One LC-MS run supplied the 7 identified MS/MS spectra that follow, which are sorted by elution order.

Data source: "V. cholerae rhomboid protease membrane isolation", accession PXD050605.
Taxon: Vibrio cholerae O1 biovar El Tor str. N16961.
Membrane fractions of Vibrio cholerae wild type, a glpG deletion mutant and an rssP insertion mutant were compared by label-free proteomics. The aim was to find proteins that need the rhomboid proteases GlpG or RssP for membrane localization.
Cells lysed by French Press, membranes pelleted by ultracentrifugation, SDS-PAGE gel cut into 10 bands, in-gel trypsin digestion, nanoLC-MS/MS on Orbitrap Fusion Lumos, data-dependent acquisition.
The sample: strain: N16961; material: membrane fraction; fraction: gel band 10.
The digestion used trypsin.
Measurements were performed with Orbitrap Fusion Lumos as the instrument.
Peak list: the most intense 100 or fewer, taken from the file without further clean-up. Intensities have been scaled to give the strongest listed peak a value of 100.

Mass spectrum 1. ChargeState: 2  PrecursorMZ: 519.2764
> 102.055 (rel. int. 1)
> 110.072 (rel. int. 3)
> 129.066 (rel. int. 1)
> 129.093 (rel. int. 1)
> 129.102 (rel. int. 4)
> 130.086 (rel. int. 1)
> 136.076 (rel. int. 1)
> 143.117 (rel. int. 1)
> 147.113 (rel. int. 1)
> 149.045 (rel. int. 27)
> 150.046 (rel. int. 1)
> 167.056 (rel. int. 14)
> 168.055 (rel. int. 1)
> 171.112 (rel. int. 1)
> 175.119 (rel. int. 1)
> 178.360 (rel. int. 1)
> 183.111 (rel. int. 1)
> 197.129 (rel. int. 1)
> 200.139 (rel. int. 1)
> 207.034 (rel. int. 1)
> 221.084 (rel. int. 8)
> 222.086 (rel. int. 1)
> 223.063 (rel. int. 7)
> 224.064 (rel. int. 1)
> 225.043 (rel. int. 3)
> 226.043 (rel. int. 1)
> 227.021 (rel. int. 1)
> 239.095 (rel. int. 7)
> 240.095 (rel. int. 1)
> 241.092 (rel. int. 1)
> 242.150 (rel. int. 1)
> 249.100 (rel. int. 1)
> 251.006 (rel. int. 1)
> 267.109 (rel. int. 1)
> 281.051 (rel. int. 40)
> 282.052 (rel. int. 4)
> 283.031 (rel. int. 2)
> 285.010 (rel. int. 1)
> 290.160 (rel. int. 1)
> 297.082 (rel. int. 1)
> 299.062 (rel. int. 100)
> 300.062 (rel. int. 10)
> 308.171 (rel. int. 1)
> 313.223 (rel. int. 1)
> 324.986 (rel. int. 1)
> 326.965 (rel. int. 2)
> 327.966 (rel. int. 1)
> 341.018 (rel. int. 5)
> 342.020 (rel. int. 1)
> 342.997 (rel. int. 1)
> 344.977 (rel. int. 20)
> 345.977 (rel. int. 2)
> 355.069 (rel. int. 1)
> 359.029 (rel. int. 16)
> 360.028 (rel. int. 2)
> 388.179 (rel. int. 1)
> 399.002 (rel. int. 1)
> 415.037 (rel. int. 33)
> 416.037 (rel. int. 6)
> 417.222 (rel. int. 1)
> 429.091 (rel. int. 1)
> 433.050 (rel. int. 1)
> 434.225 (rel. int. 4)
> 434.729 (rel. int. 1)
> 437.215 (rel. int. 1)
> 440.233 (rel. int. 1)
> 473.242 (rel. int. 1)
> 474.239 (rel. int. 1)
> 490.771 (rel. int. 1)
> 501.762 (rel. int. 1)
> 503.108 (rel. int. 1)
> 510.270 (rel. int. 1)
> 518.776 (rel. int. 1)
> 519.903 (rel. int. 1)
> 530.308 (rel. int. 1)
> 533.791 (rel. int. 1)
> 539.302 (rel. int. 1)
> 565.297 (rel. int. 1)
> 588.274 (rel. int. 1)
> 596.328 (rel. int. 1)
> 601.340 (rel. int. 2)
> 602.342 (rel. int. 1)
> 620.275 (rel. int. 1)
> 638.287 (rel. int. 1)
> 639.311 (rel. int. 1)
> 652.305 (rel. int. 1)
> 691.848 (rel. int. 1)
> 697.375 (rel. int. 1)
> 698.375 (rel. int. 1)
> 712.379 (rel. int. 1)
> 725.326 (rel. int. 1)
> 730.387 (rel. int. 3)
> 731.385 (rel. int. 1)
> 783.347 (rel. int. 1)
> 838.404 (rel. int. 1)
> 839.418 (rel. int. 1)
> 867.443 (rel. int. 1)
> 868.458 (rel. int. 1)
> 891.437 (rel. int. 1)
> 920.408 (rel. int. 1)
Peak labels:
175.119 → y1 +R
417.222 → y3 +NQ
530.308 → y4 +L
601.340 → y5 +A
730.387 → y6 +E
867.443 → y7 +H
434.225 → y7 2+
490.771 → y8 2+ +L
171.112 → b2 +GL
308.171 → b3 +H
437.215 → b4 +E
712.379 → y6-H2O
290.160 → b3-H2O
143.117 → a2
510.270 → parent-H2O 2+
102.055 → imm(E)
110.072 → imm(H)
434.729 → y7 2+ M+1
602.342 → y5 M+1
731.385 → y6 M+1
Putative peptide: GLHEALNQR - 0.90
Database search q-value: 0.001
Organism: Vibrio cholerae

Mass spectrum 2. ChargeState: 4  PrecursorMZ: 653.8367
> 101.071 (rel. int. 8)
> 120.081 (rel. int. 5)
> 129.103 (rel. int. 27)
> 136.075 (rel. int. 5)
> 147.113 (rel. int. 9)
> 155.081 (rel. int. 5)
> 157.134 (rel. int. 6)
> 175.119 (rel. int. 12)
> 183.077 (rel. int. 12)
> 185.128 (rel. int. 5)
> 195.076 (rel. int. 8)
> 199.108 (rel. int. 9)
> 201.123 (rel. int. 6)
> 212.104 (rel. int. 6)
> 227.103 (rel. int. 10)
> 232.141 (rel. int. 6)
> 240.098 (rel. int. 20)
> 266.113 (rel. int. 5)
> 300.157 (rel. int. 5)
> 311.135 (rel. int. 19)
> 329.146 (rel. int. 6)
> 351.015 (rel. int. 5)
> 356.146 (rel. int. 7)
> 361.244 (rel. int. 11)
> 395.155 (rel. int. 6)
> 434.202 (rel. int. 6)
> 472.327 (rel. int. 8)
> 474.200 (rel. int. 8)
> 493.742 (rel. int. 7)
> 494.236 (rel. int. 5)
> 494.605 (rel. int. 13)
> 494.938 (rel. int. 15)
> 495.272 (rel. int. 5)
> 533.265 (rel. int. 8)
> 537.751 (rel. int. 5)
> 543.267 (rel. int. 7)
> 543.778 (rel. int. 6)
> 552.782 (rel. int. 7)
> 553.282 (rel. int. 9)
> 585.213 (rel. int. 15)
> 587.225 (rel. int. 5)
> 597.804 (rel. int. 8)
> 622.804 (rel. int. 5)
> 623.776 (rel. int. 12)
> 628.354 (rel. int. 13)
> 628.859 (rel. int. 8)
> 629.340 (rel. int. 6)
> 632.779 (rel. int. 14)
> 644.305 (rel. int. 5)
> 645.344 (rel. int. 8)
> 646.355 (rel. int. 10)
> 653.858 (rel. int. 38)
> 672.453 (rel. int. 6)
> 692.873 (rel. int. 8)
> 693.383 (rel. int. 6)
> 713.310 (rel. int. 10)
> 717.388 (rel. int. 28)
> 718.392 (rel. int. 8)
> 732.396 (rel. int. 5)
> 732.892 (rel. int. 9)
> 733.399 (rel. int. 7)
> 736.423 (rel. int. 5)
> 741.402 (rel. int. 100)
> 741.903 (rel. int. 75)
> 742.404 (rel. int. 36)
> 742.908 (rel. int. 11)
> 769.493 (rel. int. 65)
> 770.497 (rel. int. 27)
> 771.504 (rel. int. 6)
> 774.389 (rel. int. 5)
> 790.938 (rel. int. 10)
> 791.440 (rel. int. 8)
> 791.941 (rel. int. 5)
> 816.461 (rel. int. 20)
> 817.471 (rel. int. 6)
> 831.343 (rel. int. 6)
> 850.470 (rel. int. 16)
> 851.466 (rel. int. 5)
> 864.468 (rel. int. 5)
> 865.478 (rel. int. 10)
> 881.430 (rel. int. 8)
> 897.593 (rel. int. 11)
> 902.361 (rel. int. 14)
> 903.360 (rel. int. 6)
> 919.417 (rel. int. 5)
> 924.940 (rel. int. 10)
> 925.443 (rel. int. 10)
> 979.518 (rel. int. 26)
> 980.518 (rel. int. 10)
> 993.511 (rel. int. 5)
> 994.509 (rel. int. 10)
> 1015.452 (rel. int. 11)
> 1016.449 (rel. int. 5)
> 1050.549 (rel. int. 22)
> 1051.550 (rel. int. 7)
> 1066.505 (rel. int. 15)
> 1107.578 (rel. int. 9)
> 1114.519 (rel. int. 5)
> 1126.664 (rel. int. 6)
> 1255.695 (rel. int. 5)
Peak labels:
175.119 → y1 +R
472.327 → y4 +IAL
672.453 → y6 +TV
769.493 → y7 +P
897.593 → y8 +K
1126.664 → y10 +ND
1255.695 → y11 +E
628.354 → y11 2+
692.873 → y12 2+ +E
741.402 → y13 2+ +P
494.605 → y13 3+
790.938 → y14 2+ +V
732.396 → y13-H2O 2+
732.892 → y13-NH3 2+
212.104 → b2-CH4SO
587.225 → b6-H2O
831.343 → b8-NH3
902.361 → b9-NH3
1015.452 → b10-NH3
1114.519 → b11-NH3
101.071 → a1
300.157 → internal DAL
356.146 → internal PEE
585.213 → internal PEEND
713.310 → internal PEENDK
494.938 → y13 3+ M+1
495.272 → y13 3+ M+2
628.859 → y11 2+ M+1
733.399 → y13-NH3 2+ M+1
741.903 → y13 2+ M+1
742.404 → y13 2+ M+2
742.908 → y13 2+ M+3
770.497 → y7 M+1
771.504 → y7 M+2
791.440 → y14 2+ M+1
791.941 → y14 2+ M+2
903.360 → b9-NH3 M+1
1016.449 → b10-NH3 M+1
Putative peptide: QM[+15.9949]QSGGKDALVPEENDKPTVIALR - 0.90
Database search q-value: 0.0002
Organism: Vibrio cholerae

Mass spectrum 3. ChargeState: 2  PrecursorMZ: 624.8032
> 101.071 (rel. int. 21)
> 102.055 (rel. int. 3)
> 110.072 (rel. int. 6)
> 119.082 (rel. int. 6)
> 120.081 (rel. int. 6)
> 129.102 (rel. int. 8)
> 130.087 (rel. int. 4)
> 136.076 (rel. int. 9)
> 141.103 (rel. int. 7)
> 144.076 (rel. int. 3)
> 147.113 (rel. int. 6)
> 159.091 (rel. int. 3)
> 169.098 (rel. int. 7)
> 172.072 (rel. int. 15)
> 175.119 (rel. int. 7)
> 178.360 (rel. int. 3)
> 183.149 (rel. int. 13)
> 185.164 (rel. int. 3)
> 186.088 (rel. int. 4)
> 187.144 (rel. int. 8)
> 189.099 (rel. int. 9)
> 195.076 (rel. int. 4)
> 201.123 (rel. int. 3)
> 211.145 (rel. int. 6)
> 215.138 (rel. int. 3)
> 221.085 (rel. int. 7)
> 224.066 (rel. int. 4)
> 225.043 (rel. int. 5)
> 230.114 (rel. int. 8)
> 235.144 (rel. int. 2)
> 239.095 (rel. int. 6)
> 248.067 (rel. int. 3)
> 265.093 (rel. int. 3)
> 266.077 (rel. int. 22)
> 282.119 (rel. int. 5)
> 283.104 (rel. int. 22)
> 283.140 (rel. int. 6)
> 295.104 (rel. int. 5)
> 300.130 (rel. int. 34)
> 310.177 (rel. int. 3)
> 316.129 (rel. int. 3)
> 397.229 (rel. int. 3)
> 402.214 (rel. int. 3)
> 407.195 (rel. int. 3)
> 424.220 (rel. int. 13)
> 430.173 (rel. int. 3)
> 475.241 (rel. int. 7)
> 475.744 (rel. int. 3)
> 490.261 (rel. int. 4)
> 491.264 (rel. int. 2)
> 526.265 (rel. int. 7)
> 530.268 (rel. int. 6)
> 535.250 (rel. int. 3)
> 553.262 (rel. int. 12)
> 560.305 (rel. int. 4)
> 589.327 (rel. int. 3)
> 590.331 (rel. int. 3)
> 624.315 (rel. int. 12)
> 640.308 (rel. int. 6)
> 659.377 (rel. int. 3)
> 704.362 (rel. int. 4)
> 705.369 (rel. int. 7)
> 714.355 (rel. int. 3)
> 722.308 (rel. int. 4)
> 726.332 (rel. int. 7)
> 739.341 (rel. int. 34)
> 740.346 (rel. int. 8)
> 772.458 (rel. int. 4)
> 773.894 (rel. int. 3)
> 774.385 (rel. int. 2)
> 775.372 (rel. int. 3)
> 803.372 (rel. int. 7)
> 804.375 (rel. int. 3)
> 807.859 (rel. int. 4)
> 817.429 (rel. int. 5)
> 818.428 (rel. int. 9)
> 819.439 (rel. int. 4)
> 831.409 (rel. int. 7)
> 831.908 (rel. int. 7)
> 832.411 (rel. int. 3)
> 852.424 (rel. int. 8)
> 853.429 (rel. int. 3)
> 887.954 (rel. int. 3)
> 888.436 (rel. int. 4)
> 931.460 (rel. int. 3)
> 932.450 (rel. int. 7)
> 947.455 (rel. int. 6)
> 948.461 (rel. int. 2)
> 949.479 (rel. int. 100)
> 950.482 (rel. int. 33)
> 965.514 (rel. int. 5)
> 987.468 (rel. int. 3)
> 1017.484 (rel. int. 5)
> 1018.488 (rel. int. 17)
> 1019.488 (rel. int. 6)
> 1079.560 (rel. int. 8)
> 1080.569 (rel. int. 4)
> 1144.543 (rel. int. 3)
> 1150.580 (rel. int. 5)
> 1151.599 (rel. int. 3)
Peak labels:
147.113 → y1 +K
310.177 → y2 +Y
424.220 → y3 +N
553.262 → y4 +E
739.341 → y5 +W
852.424 → y6 +I
949.479 → y7 +P
475.241 → y7 2+
172.072 → b2 +NG
300.130 → b3 +Q
129.102 → y1-H2O
130.087 → y1-NH3
407.195 → y3-NH3
535.250 → y4-H2O
722.308 → y5-NH3
931.460 → y7-H2O
932.450 → y7-NH3
530.268 → y8-H2O 2+
282.119 → b3-H2O
283.104 → b3-NH3
144.076 → a2
183.149 → internal PI-CO
186.088 → internal GQ
211.145 → internal PI
283.140 → internal GQP
316.129 → internal WE
430.173 → internal WEN
526.265 → internal PIWE
640.308 → internal PIWEN
803.372 → internal PIWENY
101.071 → imm(Q)
102.055 → imm(E)
136.076 → imm(Y)
159.091 → imm(W)
475.744 → y7 2+ M+1
740.346 → y5 M+1
804.375 → internal PIWENY M+1
853.429 → y6 M+1
950.482 → y7 M+1
Putative peptide: NGQPIWENYK - 0.99
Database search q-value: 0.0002
Organism: Vibrio cholerae

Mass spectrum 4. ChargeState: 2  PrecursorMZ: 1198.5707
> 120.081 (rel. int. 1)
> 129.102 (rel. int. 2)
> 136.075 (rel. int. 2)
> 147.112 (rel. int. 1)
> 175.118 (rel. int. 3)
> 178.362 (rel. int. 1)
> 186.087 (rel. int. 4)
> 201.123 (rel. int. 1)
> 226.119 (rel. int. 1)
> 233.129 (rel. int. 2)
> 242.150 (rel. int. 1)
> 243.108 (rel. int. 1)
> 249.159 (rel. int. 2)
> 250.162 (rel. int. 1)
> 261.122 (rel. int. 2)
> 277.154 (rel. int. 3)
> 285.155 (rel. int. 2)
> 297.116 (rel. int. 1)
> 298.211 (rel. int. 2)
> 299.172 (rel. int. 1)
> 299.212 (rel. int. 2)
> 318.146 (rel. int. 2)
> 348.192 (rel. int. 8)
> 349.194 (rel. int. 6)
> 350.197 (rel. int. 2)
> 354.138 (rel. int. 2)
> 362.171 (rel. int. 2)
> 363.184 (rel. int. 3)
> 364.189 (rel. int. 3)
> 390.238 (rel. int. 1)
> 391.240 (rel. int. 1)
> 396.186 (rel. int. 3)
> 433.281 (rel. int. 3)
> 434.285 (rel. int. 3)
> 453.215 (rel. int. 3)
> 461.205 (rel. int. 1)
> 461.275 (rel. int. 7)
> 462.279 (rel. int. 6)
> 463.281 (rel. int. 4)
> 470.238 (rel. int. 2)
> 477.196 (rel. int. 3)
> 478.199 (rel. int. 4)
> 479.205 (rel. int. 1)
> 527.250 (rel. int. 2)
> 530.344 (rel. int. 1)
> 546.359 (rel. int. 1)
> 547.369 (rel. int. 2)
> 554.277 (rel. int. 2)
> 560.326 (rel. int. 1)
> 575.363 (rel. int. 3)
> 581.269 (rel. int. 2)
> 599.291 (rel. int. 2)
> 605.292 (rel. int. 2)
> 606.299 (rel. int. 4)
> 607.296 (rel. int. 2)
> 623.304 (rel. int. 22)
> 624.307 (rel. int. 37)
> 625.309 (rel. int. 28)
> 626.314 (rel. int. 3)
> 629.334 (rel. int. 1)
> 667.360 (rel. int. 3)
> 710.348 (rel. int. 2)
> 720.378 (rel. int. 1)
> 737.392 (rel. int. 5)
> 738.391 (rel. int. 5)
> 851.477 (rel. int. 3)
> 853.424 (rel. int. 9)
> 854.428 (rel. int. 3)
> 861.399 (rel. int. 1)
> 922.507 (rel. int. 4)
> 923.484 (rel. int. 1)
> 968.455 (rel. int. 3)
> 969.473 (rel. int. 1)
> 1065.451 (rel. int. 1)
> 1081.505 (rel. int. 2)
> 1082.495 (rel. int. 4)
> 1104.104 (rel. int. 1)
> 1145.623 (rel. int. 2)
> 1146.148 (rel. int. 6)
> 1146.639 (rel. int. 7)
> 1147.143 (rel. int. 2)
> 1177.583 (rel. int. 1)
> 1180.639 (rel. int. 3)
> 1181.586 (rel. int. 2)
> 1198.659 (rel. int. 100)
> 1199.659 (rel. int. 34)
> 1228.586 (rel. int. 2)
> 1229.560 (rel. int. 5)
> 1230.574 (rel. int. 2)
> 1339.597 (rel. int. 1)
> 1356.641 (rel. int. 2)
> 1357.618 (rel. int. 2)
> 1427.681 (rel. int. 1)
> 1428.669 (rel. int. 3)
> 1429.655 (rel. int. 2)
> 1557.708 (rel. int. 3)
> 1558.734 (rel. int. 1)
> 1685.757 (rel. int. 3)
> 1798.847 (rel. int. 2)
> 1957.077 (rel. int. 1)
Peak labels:
175.118 → y1 +R
554.277 → y4 +TFM
667.360 → y5 +I
853.424 → y7 +GE
1081.505 → y9 +NN
1228.586 → y10 +F
1356.641 → y11 +Q
1427.681 → y12 +A
599.291 → b6
969.473 → b9 +IQE
1339.597 → y11-NH3
396.186 → b4-H2O
453.215 → b5-H2O
581.269 → b6-H2O
201.123 → a2
120.081 → imm(F)
854.428 → y7 M+1
Putative peptide: EVGQGQIQEAQFNNGEITFMR - 0.90
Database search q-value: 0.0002
Organism: Vibrio cholerae

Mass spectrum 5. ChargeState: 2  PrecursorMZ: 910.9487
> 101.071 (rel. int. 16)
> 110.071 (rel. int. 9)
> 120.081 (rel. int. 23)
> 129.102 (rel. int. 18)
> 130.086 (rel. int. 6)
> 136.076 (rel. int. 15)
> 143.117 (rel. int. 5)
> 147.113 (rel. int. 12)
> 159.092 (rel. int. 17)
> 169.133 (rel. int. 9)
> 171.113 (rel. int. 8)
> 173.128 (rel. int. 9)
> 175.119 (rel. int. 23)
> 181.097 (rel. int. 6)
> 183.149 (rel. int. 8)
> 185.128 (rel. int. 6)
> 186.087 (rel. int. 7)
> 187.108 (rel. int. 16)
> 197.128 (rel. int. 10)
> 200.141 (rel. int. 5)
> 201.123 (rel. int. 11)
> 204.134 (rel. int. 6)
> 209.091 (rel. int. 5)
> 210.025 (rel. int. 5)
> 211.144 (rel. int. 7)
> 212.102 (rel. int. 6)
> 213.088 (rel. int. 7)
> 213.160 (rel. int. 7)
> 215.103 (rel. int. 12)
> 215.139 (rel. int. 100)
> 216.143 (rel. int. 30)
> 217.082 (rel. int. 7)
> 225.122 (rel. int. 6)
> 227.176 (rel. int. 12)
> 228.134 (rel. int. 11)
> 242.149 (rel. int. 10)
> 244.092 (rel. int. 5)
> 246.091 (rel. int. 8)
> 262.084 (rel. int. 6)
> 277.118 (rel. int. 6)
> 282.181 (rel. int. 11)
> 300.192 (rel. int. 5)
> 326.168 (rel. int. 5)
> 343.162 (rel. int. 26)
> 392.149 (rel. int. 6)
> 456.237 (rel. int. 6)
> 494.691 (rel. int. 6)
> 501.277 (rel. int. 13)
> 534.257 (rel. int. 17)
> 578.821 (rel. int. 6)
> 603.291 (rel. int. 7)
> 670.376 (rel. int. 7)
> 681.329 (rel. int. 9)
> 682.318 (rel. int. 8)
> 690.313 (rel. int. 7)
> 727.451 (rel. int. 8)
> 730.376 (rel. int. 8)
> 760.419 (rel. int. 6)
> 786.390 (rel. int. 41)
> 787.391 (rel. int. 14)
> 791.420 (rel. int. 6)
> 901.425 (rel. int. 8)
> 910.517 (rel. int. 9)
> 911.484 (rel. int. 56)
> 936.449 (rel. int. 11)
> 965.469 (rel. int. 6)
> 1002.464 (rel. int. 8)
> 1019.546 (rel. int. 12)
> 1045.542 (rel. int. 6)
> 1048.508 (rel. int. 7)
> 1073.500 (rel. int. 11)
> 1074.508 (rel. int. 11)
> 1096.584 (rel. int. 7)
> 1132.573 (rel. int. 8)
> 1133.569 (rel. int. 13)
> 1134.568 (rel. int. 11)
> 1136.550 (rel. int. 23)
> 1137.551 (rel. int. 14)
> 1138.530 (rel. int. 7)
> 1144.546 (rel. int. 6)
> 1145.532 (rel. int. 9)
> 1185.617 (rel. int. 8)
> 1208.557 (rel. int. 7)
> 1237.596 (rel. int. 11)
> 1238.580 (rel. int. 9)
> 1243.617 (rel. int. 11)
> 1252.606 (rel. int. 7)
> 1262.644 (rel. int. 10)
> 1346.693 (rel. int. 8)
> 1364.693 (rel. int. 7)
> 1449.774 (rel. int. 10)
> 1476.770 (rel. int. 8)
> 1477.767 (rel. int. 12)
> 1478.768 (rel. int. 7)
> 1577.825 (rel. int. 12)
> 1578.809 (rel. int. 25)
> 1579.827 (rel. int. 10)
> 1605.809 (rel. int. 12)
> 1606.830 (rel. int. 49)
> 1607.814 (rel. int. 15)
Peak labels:
147.113 → y1 +K
204.134 → y2 +G
534.257 → y5 +SQD
681.329 → y6 +F
1136.550 → y10
1237.596 → y11 +T
215.103 → b2 +DV
343.162 → b3 +Q
456.237 → b4 +L
129.102 → y1-H2O
130.086 → y1-NH3
187.108 → a2
101.071 → imm(Q)
120.081 → imm(F)
1137.551 → y10 M+1
Putative peptide: DVQLQTPMQVFSQDGK - 0.99
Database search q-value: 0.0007
Organism: Vibrio cholerae

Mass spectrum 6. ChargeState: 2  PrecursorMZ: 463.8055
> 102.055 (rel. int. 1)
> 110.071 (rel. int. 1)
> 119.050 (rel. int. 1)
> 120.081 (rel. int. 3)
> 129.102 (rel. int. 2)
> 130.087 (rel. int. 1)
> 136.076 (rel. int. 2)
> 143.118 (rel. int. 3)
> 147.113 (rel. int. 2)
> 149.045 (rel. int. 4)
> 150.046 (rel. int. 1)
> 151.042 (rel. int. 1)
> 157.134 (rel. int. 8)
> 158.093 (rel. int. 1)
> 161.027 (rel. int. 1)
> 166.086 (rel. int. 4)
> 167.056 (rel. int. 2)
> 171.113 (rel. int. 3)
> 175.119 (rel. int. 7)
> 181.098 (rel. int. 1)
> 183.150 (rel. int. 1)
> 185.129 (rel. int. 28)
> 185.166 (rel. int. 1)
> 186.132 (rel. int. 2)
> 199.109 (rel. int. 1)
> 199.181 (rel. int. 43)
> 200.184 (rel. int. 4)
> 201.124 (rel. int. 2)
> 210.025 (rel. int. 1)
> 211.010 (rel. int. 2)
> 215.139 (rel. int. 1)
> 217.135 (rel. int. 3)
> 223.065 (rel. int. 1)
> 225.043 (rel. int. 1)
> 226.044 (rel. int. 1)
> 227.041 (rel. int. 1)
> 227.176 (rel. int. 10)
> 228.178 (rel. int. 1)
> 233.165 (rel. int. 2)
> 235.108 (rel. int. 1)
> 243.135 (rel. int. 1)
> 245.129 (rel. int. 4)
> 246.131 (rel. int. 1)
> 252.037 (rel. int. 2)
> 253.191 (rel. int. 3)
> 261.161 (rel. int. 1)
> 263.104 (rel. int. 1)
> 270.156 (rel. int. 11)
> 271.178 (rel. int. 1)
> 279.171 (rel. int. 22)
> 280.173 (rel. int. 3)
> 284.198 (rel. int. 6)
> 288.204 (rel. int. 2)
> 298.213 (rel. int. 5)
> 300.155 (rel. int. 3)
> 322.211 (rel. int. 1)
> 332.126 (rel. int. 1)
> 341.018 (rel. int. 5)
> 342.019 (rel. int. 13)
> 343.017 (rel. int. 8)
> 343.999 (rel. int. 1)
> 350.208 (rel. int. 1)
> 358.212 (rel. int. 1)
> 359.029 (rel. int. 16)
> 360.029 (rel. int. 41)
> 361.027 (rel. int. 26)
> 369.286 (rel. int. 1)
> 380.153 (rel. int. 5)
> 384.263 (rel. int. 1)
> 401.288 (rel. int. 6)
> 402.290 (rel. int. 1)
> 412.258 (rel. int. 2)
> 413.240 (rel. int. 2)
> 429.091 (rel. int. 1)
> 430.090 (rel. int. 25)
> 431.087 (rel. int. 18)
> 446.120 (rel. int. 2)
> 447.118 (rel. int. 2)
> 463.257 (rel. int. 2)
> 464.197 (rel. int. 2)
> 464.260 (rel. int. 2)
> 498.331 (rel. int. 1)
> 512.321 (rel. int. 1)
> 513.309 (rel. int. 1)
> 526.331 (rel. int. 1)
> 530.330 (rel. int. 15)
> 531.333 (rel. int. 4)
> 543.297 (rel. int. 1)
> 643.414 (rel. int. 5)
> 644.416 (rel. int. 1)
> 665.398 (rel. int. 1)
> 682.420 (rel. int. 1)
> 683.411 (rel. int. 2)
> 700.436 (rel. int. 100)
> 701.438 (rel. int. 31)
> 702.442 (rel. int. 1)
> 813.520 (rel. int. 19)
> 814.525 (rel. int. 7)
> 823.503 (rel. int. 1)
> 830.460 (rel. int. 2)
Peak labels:
175.119 → y1 +R
288.204 → y2 +L
401.288 → y3 +L
530.330 → y4 +E
643.414 → y5 +I
322.211 → y5 2+
700.436 → y6 +G
813.520 → y7 +L
227.176 → b2 +LL
284.198 → b3 +G
158.093 → y1-NH3
271.178 → y2-NH3
384.263 → y3-NH3
512.321 → y4-H2O
682.420 → y6-H2O
683.411 → y6-NH3
199.181 → a2
143.118 → internal LG-CO
171.113 → internal LG
215.139 → internal IE-CO
243.135 → internal IE
300.155 → internal GIE
413.240 → internal LGIE
102.055 → imm(E)
200.184 → a2 M+1
228.178 → b2 M+1
402.290 → y3 M+1
531.333 → y4 M+1
644.416 → y5 M+1
701.438 → y6 M+1
702.442 → y6 M+2
814.525 → y7 M+1
Putative peptide: LLGIELLR - 0.99
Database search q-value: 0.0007
Organism: Vibrio cholerae

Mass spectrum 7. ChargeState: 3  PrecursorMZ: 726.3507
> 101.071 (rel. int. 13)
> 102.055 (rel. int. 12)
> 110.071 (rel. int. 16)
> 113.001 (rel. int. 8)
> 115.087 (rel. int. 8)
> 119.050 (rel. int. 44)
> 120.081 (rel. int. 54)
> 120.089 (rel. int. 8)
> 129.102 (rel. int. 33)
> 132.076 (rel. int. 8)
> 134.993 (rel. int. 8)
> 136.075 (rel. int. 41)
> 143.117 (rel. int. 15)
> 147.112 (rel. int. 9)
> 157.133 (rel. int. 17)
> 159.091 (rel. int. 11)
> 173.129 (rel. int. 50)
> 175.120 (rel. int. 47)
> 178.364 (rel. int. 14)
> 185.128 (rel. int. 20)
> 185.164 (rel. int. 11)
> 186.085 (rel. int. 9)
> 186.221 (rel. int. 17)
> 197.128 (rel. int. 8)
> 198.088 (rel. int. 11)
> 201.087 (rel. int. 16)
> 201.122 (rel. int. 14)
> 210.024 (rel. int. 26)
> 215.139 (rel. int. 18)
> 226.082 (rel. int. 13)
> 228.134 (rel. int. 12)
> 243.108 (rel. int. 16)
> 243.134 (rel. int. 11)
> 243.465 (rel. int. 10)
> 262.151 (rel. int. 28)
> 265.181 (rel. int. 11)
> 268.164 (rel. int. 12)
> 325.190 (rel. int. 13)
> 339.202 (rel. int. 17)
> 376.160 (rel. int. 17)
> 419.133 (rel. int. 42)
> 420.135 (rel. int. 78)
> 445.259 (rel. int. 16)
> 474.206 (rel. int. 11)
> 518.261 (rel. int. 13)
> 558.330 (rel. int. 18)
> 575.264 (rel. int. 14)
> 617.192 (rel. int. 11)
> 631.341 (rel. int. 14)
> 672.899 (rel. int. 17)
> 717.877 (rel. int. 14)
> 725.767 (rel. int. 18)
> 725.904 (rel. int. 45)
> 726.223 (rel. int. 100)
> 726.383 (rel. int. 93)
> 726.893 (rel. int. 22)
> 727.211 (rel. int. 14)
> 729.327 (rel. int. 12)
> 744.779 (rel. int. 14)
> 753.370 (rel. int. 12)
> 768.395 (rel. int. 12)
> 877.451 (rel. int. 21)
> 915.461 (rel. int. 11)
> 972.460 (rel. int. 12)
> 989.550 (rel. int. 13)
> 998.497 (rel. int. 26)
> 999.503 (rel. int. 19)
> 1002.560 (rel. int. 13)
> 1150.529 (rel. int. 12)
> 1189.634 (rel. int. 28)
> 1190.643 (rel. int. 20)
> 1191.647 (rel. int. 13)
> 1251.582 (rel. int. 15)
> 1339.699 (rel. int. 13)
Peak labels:
175.120 → y1 +R
518.261 → y4 +EVD
631.341 → y5 +I
768.395 → y6 +H
915.461 → y7 +F
575.264 → y9 2+ +SM[+15.9949]
201.122 → b2 +SI
998.497 → y8-CH4SO
173.129 → a2
101.071 → imm(Q)
102.055 → imm(E)
110.071 → imm(H)
120.081 → imm(F)
999.503 → y8-CH4SO M+1
Putative peptide: SINQGEGQLTSM[+15.9949]FHIEVDR - 0.90
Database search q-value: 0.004
Organism: Vibrio cholerae